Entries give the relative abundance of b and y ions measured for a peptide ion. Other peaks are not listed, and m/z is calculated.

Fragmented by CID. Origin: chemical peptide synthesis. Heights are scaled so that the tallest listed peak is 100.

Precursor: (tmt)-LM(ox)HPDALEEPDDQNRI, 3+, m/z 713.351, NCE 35
288.203 1 y2
314.178 1 b3^2+
343.254 1 b1
402.246 2 y3
420.218 30 b5^2+
429.209 14 y7^2+
455.736 43 b6^2+
490.290 3 b2
493.731 1 y8^2+
512.278 30 b7^2+
530.305 12 y4
576.800 53 b8^2+
627.349 45 b3
641.321 100 b9^2+
645.331 13 y5
650.312 2 y11^2+
689.847 4 b10^2+
747.361 12 b11^2+
756.352 27 y13^2+
760.358 6 y6
804.874 7 b12^2+
824.882 1 y14^2+
839.428 4 b5
857.411 87 y7
868.904 2 b13^2+
898.399 2 y15^2+
910.465 3 b6
925.925 2 b14^2+
986.454 27 y8
1023.549 3 b7
1115.496 18 y9
1152.592 4 b8
1228.580 5 y10
1281.635 6 b9
1299.618 4 y11

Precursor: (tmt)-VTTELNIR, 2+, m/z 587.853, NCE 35
175.119 8 y1
288.203 5 y2
329.239 32 b1
402.246 4 y3
430.286 11 b2
515.330 82 y4
531.334 9 b3
644.373 7 y5
660.377 100 b4
745.420 18 y6
773.461 31 b5
846.468 85 y7
887.504 62 b6
1000.588 26 b7

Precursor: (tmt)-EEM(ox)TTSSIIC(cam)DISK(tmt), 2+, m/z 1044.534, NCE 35
359.213 12 b1
376.276 18 y1
463.308 29 y2
488.255 27 b2
576.392 100 y3
635.291 4 b3
691.419 16 y4
736.339 5 b4
800.910 2 y12^2+
837.386 8 b5
851.449 45 y5
924.418 9 b6
964.534 55 y6
1077.618 17 y7
1124.534 17 b8
1164.650 24 y8
1237.618 21 b9
1251.682 28 y9
1352.729 22 y10
1397.649 5 b10
1453.777 16 y11
1512.676 41 b11
1600.812 8 y12
1625.760 10 b12
1712.792 8 b13
1729.855 6 y13

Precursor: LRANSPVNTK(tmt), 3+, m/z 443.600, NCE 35
188.642 2 y1^2+
239.165 7 y2^2+
270.192 3 b2
271.656 2 b5^2+
296.187 65 y3^2+
320.182 95 b6^2+
345.721 3 y4^2+
369.716 100 b7^2+
376.276 52 y1
394.247 12 y5^2+
426.738 63 b8^2+
455.272 5 b4
477.323 72 y2
530.303 3 y8^2+
542.305 17 b5
591.366 65 y3
690.435 3 y4
738.426 85 b7
852.469 8 b8

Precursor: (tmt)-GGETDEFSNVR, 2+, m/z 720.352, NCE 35
274.187 1 y2
287.192 2 b1
344.213 3 b2
376.190 1 y6^2+
388.230 2 y3
473.256 18 b3
475.262 5 y4
574.303 6 b4
622.331 32 y5
689.330 100 b5
751.373 77 y6
818.373 42 b6
866.400 5 y7
965.441 15 b7
967.448 18 y8
1052.473 8 b8
1096.491 2 y9
1153.512 5 y10
1166.516 15 b9
1265.585 14 b10

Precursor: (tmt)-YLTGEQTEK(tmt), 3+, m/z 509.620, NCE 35
253.163 1 y2^2+
367.716 37 y4^2+
376.276 100 y1
393.234 4 b1
432.237 25 y5^2+
460.748 9 y6^2+
505.318 65 y2
506.318 13 b2
567.814 51 y8^2+
606.366 69 y3
607.365 38 b3
664.387 10 b4
734.425 9 y4
793.429 24 b5
863.467 3 y5
921.488 1 b6